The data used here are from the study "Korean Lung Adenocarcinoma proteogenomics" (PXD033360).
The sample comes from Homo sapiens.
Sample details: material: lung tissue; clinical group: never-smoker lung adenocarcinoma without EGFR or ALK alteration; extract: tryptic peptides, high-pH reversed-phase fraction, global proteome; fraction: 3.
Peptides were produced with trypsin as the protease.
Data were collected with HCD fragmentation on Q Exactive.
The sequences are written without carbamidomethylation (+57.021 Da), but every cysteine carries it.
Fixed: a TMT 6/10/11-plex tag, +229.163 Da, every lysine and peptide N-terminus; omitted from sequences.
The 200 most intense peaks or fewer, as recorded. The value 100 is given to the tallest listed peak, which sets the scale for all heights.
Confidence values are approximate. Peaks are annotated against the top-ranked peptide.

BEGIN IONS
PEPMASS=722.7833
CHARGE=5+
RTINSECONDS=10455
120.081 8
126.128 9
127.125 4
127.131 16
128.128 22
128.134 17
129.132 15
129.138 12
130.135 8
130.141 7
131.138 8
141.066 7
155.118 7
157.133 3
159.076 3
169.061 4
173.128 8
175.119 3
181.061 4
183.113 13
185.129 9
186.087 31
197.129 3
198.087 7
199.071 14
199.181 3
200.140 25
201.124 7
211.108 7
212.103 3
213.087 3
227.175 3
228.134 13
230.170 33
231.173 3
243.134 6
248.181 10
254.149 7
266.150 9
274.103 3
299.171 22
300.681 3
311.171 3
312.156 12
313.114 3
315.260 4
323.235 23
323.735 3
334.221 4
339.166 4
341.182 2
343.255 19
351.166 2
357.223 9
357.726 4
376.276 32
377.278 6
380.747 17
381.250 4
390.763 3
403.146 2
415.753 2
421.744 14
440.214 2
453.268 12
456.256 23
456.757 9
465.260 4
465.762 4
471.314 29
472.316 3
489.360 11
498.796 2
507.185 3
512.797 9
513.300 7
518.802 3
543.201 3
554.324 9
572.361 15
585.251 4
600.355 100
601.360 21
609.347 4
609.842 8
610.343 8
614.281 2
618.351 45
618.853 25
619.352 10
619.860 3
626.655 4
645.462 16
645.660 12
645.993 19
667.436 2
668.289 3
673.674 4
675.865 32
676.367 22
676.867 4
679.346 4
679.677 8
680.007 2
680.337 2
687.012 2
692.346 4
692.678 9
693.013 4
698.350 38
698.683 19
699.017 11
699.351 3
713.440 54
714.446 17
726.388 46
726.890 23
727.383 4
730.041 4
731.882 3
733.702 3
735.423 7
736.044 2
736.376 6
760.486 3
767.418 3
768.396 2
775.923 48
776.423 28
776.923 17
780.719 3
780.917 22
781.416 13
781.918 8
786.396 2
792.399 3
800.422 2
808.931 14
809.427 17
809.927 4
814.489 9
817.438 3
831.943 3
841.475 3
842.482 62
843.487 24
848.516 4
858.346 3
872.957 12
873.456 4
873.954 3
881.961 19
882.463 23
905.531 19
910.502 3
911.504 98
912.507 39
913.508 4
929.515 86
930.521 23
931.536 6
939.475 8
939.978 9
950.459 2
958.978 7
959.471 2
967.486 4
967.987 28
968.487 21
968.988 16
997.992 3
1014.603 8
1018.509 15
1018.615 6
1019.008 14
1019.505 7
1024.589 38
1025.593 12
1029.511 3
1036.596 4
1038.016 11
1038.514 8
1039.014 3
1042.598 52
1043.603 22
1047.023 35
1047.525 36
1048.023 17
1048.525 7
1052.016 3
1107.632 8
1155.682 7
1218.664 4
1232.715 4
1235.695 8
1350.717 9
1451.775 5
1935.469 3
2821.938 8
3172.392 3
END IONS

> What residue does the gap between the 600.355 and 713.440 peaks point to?
For a gap of 113.085, the match is leucine or isoleucine (L/I), with residue mass 113.084.

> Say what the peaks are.
| m/z | ion |
|---|---|
| 376.276 | y1 |
| 489.360 | y2 |
| 645.462 | y3 |
| 323.235 | y3++ |
| 760.486 | y4 |
| 380.747 | y4++ |
| 1036.596 | y6 |
| 518.802 | y6++ |
| 1107.632 | y7 |
| 554.324 | y7++ |
| 1235.695 | y8 |
| 618.351 | y8++ |
| 1350.717 | y9 |
| 675.865 | y9++ |
| 1451.775 | y10 |
| 726.388 | y10++ |
| 775.923 | y11++ |
| 343.255 | b1 |
| 471.314 | b2 |
| 600.355 | b3 |
| 713.440 | b4 |
| 842.482 | b5 |
| 929.515 | b6 |
| 1042.598 | b7 |
| 1155.682 | b8 |
| 1218.664 | y8-NH3 |
| 609.347 | y8-H2O++ |
| 609.842 | y8-NH3++ |
| 911.504 | b6-H2O |
| 1024.589 | b7-H2O |
| 315.260 | a1 |
| 572.361 | a3 |
| 814.489 | a5 |
| 1014.603 | a7 |
| 141.066 | int(GT-H2O) |
| 157.133 | int(IA-CO) |
| 159.076 | int(GT) |
| 173.128 | int(SL-CO) |
| 183.113 | int(SL-H2O) |
| 185.129 | int(IA) |
| 186.087 | int(AN) |
| 199.181 | int(LI-CO) |
| 200.140 | int(NL-CO) |
| 201.124 | int(SL) |
| 227.175 | int(LI) |
| 228.134 | int(NL) |
| 243.134 | int(EL) |
| 274.103 | int(TGD) |
| 299.171 | int(IAN) |
| 403.146 | int(TGDE) |
| 120.081 | imm(F) |
| 230.170 | intact tag |
| 126.128 | tag reporter |
| 127.125 | tag reporter |
| 127.131 | tag reporter |
| 128.128 | tag reporter |
| 128.134 | tag reporter |
| 129.132 | tag reporter |
| 129.138 | tag reporter |
| 130.135 | tag reporter |
| 130.141 | tag reporter |
| 131.138 | tag reporter |
| 231.173 | intact tag 13C |
| 323.735 | y3++ 13C |
| 377.278 | y1 13C |
| 381.250 | y4++ 13C |
| 472.316 | b2 13C |
| 601.360 | b3 13C |
| 610.343 | y8-NH3++ 13C |
| 618.853 | y8++ 13C |
| 619.352 | y8++ 13C2 |
| 676.367 | y9++ 13C |
| 676.867 | y9++ 13C2 |
| 714.446 | b4 13C |
| 726.890 | y10++ 13C |
| 776.423 | y11++ 13C |
| 776.923 | y11++ 13C2 |
| 843.487 | b5 13C |
| 912.507 | b6-H2O 13C |
| 913.508 | b6-H2O 13C2 |
| 930.521 | b6 13C |
| 1025.593 | b7-H2O 13C |
| 1043.603 | b7 13C |

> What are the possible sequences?
LQELESLIANLGTGDEM[Oxidation]VTDQAFEDRLK
Probability correct: 0.99

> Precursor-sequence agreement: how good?
The error is +4.2 ppm, given a calculated m/z of 722.7803.